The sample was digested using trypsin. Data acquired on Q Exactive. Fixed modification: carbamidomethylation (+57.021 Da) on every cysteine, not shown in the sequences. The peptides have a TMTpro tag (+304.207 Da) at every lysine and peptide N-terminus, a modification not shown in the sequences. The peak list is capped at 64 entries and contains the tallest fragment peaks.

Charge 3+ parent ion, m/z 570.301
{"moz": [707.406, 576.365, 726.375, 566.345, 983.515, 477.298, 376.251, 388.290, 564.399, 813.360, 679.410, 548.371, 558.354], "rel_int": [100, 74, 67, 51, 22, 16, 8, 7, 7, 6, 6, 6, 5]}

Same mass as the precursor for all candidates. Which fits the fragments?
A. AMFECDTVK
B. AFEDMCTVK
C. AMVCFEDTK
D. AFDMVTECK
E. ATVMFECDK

Best fit: E
Number of matched b and y ions: 1 for A, 1 for B, 1 for C, 1 for D and 7 for E.

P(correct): 0.99
Labelled peaks: 376.251 [b1]; 477.298 [b2]; 548.371 [a3]; 558.354 [b3-18]; 566.345 [y2]; 576.365 [b3]; 679.410 [a4]; 707.406 [b4]; 726.375 [y3]; 983.515 [b6]